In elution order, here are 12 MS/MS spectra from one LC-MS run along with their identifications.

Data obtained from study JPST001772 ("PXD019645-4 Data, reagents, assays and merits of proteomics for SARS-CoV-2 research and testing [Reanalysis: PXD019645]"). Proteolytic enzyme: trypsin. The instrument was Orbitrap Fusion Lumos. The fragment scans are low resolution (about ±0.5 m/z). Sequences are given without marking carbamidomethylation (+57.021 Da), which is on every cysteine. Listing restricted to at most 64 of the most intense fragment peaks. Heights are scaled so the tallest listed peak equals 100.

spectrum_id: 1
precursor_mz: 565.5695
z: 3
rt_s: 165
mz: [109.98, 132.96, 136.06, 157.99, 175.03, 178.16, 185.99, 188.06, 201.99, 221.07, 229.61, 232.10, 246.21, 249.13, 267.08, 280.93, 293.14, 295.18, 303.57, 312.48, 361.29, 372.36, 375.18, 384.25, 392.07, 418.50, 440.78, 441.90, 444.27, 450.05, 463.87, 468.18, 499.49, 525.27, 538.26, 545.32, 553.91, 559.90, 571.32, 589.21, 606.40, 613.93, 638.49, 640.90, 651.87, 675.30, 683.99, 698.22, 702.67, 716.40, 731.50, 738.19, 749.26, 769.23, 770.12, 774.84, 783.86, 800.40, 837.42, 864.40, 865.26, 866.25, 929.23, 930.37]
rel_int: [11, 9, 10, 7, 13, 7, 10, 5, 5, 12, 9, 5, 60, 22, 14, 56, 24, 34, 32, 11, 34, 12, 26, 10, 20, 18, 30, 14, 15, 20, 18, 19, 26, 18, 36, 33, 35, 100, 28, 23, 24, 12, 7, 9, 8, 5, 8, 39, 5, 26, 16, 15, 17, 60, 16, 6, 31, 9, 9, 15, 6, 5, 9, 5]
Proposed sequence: QSRPHCCACYEAR
Reliability: very strong, 99%
Could also be: n/a
Bonds covered: 11 of 12 | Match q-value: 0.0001
Peak identities: [(175.03, "y1"), (246.21, "y2"), (375.18, "y3"), (538.26, "y4"), (698.22, "y5"), (769.23, "y6"), (929.23, "y7"), (545.32, "y8 2+"), (613.93, "y9 2+"), (783.86, "y12 2+"), (372.36, "b3"), (606.40, "b5"), (303.57, "b5 2+"), (463.87, "b7 2+"), (499.49, "b8 2+"), (157.99, "y1-NH3"), (774.84, "y12-H2O 2+"), (589.21, "b5-NH3"), (651.87, "b10-H2O 2+"), (716.40, "b11-H2O 2+"), (559.90, "precursor-H2O 3+"), (109.98, "immonium H"), (136.06, "immonium Y"), (770.12, "y6 M+1"), (930.37, "y7 M+1")]

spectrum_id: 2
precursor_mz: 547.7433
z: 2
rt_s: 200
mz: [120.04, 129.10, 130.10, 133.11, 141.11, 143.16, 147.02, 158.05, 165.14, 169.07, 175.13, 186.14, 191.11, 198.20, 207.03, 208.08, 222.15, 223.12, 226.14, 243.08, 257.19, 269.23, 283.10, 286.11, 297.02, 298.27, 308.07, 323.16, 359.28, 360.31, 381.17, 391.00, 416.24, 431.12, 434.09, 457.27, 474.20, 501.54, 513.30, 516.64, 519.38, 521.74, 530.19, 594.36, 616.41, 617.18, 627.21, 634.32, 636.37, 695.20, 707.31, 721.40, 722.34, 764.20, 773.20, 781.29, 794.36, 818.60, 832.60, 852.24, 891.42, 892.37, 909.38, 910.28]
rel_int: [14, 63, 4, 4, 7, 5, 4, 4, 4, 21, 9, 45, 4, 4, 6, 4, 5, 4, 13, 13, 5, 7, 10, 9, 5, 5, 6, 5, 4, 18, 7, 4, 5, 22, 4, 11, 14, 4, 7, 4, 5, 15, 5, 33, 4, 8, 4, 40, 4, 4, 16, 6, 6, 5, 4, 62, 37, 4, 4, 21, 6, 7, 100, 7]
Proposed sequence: GQGAFCNGQR
Reliability: very strong, 99%
Could also be: n/a
Bonds covered: 7 of 9 | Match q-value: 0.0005
Peak identities: [(175.13, "y1"), (360.31, "y3"), (474.20, "y4"), (634.32, "y5"), (781.29, "y6"), (852.24, "y7"), (909.38, "y8"), (186.14, "b2"), (243.08, "b3"), (457.27, "y4-NH3"), (891.42, "y8-H2O"), (169.07, "b2-NH3"), (226.14, "b3-NH3"), (297.02, "b4-NH3"), (707.31, "a7"), (286.11, "a4 or y2-NH3"), (120.04, "immonium F"), (910.28, "y8 M+1")]

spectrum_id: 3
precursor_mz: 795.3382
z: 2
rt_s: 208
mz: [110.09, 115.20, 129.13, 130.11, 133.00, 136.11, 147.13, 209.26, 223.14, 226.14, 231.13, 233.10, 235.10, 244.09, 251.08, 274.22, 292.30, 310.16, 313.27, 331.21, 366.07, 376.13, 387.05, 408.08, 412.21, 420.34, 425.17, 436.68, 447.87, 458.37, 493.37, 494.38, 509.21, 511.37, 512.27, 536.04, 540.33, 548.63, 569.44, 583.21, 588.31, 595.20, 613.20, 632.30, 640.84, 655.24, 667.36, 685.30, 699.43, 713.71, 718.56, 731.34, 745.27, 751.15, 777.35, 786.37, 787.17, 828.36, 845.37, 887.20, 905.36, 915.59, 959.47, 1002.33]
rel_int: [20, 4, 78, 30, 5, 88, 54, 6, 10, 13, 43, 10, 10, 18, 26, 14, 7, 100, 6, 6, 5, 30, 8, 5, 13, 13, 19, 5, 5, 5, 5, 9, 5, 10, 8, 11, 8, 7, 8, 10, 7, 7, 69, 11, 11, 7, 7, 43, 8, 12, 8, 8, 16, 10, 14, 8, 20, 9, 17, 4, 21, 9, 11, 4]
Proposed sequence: YSDKHNCPYDYK
Reliability: very strong, 99%
Could also be: n/a
Bonds covered: 10 of 11 | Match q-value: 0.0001
Peak identities: [(147.13, "y1"), (310.16, "y2"), (425.17, "y3"), (588.31, "y4"), (685.30, "y5"), (845.37, "y6"), (959.47, "y7"), (548.63, "y8 2+"), (251.08, "b2"), (366.07, "b3"), (745.27, "b6"), (905.36, "b7"), (1002.33, "b8"), (583.21, "b9 2+"), (640.84, "b10 2+"), (129.13, "y1-H2O"), (292.30, "y2-H2O"), (408.08, "y3-NH3"), (667.36, "y5-H2O"), (828.36, "y6-NH3"), (233.10, "b2-H2O"), (887.20, "b7-H2O"), (223.14, "a2"), (613.20, "b5-H2O or y9 2+"), (786.37, "precursor-H2O 2+"), (110.09, "immonium H")]

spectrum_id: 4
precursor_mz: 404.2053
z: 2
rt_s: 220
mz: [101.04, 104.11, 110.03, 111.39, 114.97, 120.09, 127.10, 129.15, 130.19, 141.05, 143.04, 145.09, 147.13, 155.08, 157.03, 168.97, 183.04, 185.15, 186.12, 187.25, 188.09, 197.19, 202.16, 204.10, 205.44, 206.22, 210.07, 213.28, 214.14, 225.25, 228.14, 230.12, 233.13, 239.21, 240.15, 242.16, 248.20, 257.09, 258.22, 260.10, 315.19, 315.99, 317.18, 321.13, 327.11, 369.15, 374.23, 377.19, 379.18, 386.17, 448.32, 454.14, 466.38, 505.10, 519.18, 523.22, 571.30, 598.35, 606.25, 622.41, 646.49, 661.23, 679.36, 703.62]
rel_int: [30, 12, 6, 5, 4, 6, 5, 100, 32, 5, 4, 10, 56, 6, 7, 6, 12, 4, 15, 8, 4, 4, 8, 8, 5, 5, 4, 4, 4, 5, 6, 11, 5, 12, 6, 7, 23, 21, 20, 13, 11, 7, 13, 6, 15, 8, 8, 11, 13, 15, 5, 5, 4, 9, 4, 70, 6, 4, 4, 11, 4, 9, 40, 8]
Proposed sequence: KGEAM[Oxidation]QK
Reliability: very strong, 98%
Could also be: n/a
Bonds covered: 5 of 6 | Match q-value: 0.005
Peak identities: [(147.13, "y1"), (622.41, "y5"), (679.36, "y6"), (186.12, "b2"), (315.19, "b3"), (386.17, "b4"), (661.23, "b6"), (129.15, "y1-H2O"), (257.09, "y2-H2O"), (369.15, "b4-NH3"), (101.04, "a1")]

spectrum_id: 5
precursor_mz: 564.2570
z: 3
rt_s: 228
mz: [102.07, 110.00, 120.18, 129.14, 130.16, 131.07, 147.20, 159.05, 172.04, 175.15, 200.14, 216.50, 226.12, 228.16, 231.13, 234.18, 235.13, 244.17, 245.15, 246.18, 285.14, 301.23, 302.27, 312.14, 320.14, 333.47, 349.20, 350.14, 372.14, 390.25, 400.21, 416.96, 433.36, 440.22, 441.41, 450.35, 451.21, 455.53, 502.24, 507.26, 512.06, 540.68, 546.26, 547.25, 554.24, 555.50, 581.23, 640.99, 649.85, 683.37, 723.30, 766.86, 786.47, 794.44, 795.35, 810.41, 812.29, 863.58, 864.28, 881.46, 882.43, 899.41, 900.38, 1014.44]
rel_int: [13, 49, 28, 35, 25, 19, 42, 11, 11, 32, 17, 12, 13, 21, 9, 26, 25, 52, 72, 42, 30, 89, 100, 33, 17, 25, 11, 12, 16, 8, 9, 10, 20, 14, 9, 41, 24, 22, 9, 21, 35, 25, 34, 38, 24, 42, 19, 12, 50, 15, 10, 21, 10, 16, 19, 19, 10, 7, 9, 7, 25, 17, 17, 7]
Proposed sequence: ASSFHFDSEENKHR
Reliability: very strong, 99%
Could also be: n/a
Bonds covered: 12 of 13 | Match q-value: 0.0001
Peak identities: [(175.15, "y1"), (312.14, "y2"), (554.24, "y4"), (683.37, "y5"), (812.29, "y6"), (899.41, "y7"), (450.35, "y7 2+"), (1014.44, "y8"), (581.23, "y9 2+"), (649.85, "y10 2+"), (723.30, "y11 2+"), (766.86, "y12 2+"), (810.41, "y13 2+"), (540.68, "y13 3+"), (159.05, "b2"), (794.44, "y6-H2O"), (795.35, "y6-NH3"), (881.46, "y7-H2O"), (228.16, "b3-H2O"), (502.24, "a5"), (440.22, "y3 or b8 2+"), (110.00, "immonium H"), (120.18, "immonium F")]

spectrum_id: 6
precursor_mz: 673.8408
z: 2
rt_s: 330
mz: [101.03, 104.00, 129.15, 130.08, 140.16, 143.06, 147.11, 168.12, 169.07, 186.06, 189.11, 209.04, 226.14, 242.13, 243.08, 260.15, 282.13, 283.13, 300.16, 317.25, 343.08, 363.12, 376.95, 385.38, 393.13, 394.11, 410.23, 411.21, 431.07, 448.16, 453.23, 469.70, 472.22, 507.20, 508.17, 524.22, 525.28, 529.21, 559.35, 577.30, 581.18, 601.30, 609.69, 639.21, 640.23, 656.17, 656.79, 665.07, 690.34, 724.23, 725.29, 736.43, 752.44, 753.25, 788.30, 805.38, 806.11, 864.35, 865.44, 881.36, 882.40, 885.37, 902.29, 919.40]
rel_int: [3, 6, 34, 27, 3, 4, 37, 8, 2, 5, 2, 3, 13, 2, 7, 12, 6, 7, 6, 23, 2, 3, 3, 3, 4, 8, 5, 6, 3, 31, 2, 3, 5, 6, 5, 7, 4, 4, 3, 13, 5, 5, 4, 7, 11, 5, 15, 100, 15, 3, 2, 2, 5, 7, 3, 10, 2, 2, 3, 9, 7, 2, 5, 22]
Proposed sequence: QGNKNDLEMGIK
Reliability: very strong, 99%
Could also be: n/a
Bonds covered: 9 of 11 | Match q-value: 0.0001
Peak identities: [(147.11, "y1"), (260.15, "y2"), (317.25, "y3"), (448.16, "y4"), (577.30, "y5"), (690.34, "y6"), (805.38, "y7"), (919.40, "y8"), (186.06, "b2"), (129.15, "y1-H2O"), (242.13, "y2-H2O"), (559.35, "y5-H2O"), (394.11, "y7-H2O 2+"), (168.12, "b2-H2O"), (282.13, "b3-H2O"), (283.13, "b3-NH3"), (410.23, "b4-H2O"), (411.21, "b4-NH3"), (639.21, "b6-H2O"), (640.23, "b6-NH3"), (753.25, "b7-NH3"), (881.36, "b8-H2O"), (101.03, "a1"), (665.07, "precursor-H2O 2+"), (104.00, "immonium M")]

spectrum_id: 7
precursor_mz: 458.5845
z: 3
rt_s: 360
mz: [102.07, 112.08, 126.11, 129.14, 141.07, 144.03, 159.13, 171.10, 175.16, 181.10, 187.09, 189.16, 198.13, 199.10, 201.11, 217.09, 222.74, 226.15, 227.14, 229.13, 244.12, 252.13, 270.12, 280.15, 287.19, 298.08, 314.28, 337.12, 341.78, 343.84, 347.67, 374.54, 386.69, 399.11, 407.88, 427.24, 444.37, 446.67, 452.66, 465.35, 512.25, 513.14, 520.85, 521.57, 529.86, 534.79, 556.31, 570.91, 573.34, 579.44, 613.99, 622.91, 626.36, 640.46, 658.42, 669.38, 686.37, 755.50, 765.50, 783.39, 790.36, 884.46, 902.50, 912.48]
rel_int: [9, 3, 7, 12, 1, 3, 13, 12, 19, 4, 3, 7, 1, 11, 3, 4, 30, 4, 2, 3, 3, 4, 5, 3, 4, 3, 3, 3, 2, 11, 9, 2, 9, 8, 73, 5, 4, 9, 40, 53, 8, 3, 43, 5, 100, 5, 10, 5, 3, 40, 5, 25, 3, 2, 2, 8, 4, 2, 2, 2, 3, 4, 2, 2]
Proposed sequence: ESVEDKLELRR
Reliability: very strong, 99%
Could also be: n/a
Bonds covered: 9 of 10 | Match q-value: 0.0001
Peak identities: [(175.16, "y1"), (444.37, "y3"), (222.74, "y3 2+"), (573.34, "y4"), (287.19, "y4 2+"), (686.37, "y5"), (343.84, "y5 2+"), (407.88, "y6 2+"), (465.35, "y7 2+"), (529.86, "y8 2+"), (579.44, "y9 2+"), (386.69, "y9 3+"), (622.91, "y10 2+"), (217.09, "b2"), (314.28, "y2-NH3"), (556.31, "y4-NH3"), (520.85, "y8-H2O 2+"), (347.67, "y8-H2O 3+"), (199.10, "b2-H2O"), (298.08, "b3-H2O"), (102.07, "a1"), (189.16, "a2"), (399.11, "y6-H2O 2+ or y6-NH3 2+"), (452.66, "precursor-H2O 3+")]

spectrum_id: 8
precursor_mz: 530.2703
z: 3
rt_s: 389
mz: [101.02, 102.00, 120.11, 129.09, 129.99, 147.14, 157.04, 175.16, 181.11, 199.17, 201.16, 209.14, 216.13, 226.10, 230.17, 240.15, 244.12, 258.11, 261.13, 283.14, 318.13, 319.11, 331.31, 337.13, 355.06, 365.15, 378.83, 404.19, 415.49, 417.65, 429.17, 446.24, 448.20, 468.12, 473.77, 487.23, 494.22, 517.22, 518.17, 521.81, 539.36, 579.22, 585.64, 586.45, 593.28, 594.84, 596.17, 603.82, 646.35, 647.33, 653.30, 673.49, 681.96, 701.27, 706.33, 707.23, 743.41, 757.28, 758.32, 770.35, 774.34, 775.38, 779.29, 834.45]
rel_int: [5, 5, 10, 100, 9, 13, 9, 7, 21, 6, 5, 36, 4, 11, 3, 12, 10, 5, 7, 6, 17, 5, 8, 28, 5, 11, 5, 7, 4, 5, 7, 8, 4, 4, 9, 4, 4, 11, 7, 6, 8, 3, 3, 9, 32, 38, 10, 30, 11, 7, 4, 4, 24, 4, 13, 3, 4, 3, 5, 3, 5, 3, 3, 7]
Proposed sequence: EPGVEQDKIFQGNK
Reliability: very strong, 99%
Could also be: n/a
Bonds covered: 11 of 13 | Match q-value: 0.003
Peak identities: [(147.14, "y1"), (261.13, "y2"), (318.13, "y3"), (446.24, "y4"), (593.28, "y5"), (706.33, "y6"), (834.45, "y7"), (539.36, "y9 2+"), (603.82, "y10 2+"), (653.30, "y11 2+"), (681.96, "y12 2+"), (129.09, "y1-H2O"), (244.12, "y2-NH3"), (429.17, "y4-NH3"), (594.84, "y10-H2O 2+"), (209.14, "b2-H2O"), (365.15, "b4-H2O"), (494.22, "b5-H2O"), (102.00, "a1"), (199.17, "a2"), (120.11, "immonium F"), (707.23, "y6 M+1")]

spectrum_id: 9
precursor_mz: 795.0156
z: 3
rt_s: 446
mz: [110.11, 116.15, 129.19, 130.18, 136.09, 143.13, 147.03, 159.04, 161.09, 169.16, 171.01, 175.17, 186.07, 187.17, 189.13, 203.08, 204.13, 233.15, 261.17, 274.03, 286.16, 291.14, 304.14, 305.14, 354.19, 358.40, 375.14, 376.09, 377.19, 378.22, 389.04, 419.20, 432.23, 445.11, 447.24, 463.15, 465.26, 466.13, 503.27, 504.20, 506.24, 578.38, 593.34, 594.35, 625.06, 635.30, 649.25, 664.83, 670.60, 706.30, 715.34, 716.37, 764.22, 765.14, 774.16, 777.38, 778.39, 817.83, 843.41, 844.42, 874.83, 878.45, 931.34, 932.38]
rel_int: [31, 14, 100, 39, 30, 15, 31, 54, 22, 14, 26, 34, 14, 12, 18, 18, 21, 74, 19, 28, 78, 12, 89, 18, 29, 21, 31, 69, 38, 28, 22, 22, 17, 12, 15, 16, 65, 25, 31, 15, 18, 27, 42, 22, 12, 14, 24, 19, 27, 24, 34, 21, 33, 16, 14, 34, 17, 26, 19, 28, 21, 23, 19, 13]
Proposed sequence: TSDAPYDSADDWSEHISSSGKK
Reliability: very strong, 99%
Could also be: n/a
Bonds covered: 11 of 21 | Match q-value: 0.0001
Peak identities: [(147.03, "y1"), (419.20, "y4"), (506.24, "y5"), (593.34, "y6"), (843.41, "y8"), (774.16, "y14 2+"), (817.83, "y15 2+"), (874.83, "y16 2+"), (670.60, "y18 3+"), (189.13, "b2"), (304.14, "b3"), (375.14, "b4"), (635.30, "b6"), (129.19, "y1-H2O"), (171.01, "b2-H2O"), (286.16, "b3-H2O"), (161.09, "a2"), (706.30, "y7 or b13 2+"), (110.11, "immonium H"), (136.09, "immonium Y"), (159.04, "immonium W")]

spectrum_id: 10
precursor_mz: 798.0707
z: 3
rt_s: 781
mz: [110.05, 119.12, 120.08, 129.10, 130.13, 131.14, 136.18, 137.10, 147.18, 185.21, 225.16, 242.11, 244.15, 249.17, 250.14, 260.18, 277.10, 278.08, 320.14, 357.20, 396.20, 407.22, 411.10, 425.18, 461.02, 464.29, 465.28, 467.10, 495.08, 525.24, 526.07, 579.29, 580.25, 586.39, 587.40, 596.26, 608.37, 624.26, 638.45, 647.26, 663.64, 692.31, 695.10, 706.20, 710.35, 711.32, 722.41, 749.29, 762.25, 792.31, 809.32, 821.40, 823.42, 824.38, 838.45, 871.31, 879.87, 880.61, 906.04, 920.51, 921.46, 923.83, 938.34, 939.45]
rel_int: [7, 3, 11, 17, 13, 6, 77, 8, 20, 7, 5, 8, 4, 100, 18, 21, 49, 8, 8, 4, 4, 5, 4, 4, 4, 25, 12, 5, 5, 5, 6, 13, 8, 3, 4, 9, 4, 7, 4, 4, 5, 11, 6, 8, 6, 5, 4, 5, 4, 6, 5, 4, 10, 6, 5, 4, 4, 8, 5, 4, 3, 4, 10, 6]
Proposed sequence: YIVNGSHEANKLQDMLDGFIK
Reliability: very strong, 99%
Could also be: n/a
Bonds covered: 9 of 20 | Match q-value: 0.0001
Peak identities: [(147.18, "y1"), (260.18, "y2"), (407.22, "y3"), (464.29, "y4"), (579.29, "y5"), (692.31, "y6"), (823.42, "y7"), (938.34, "y8"), (277.10, "b2"), (129.10, "y1-H2O"), (242.11, "y2-H2O"), (920.51, "y8-H2O"), (249.17, "a2"), (110.05, "immonium H"), (120.08, "immonium F"), (136.18, "immonium Y"), (824.38, "y7 M+1"), (939.45, "y8 M+1")]

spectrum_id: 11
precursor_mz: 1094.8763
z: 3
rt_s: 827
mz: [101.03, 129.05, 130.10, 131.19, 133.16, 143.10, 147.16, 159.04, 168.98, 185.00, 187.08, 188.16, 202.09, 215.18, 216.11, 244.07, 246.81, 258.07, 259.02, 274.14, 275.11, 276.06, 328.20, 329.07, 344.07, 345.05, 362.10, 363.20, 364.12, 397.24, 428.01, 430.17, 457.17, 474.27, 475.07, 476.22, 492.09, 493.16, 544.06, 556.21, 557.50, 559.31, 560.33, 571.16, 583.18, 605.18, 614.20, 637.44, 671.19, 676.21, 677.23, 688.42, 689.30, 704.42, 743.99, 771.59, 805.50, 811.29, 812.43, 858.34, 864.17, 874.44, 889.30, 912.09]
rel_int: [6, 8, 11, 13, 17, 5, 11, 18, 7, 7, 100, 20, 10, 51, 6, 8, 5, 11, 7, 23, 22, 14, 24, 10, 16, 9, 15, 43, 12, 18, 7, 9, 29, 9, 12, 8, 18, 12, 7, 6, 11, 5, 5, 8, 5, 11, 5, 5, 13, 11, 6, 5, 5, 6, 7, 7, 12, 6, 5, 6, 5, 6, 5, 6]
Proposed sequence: TILCNSLVWSCAVTGRPGLTYQEALESEK
Reliability: strong, 90%
Could also be: n/a
Bonds covered: 9 of 28 | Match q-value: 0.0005
Peak identities: [(147.16, "y1"), (363.20, "y3"), (492.09, "y4"), (605.18, "y5"), (676.21, "y6"), (805.50, "y7"), (215.18, "b2"), (328.20, "b3"), (689.30, "b6"), (129.05, "y1-H2O"), (130.10, "y1-NH3"), (258.07, "y2-H2O"), (474.27, "y4-H2O"), (187.08, "a2"), (159.04, "immonium W"), (364.12, "y3 M+1"), (677.23, "y6 M+1")]

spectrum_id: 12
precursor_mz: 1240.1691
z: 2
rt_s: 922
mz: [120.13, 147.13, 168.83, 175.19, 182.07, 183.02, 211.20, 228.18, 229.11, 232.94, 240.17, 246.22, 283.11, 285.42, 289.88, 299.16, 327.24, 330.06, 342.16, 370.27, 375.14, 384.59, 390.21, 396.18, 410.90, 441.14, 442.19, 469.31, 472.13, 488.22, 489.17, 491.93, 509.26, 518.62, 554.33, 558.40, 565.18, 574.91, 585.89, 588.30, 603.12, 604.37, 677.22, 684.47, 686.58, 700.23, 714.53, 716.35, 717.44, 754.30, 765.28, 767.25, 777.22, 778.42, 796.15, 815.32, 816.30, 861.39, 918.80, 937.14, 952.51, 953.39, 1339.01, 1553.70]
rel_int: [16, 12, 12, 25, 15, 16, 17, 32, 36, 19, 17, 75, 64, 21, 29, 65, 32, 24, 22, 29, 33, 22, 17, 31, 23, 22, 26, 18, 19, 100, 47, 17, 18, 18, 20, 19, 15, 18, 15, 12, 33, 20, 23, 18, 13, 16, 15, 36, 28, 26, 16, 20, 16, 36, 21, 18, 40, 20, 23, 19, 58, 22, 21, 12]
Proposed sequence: VQAAAFGPGQTLLSSVHVLDLEAR
Reliability: very strong, 99%
Could also be: n/a
Bonds covered: 14 of 23 | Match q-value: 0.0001
Peak identities: [(175.19, "y1"), (246.22, "y2"), (375.14, "y3"), (488.22, "y4"), (603.12, "y5"), (716.35, "y6"), (815.32, "y7"), (952.51, "y8"), (777.22, "y14 2+"), (228.18, "b2"), (299.16, "b3"), (370.27, "b4"), (441.14, "b5"), (588.30, "b6"), (229.11, "y2-NH3"), (211.20, "b2-NH3"), (342.16, "a4"), (714.53, "a8"), (120.13, "immonium F"), (953.39, "y8 M+1")]